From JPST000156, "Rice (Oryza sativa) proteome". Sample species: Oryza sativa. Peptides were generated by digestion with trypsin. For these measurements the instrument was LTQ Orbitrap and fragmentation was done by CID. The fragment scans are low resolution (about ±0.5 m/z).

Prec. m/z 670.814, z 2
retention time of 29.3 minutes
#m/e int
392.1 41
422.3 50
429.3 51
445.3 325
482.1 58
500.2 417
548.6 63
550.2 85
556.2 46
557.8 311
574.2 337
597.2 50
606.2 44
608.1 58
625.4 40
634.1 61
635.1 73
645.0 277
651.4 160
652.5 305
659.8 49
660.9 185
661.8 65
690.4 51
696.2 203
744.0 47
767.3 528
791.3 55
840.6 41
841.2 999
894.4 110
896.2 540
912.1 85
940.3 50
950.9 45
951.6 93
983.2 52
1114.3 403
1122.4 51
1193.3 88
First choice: VEEAAPVAEPEAE, probability 99%
Molecular formula: C57H89N13O24
Bonds covered: 9 of 12
Source protein: Os09g0484200 protein (Os09g0484200, Q0J0T7)
Position in protein: 134-146
Peptide ends: one end was not made by the enzyme
Annotation: {"841.2": "y8", "896.2": "b9", "767.3": "b8", "500.2": "b5", "574.2": "y5", "445.3": "y4", "645.0": "y6", "696.2": "b7", "894.4": "y9-H2O", "1193.3": "b12", "912.1": "y9", "482.1": "b5-H2O", "983.2": "y10", "1122.4": "b11", "429.3": "b4", "597.2": "b6", "744.0": "y7", "556.2": "y5-H2O"}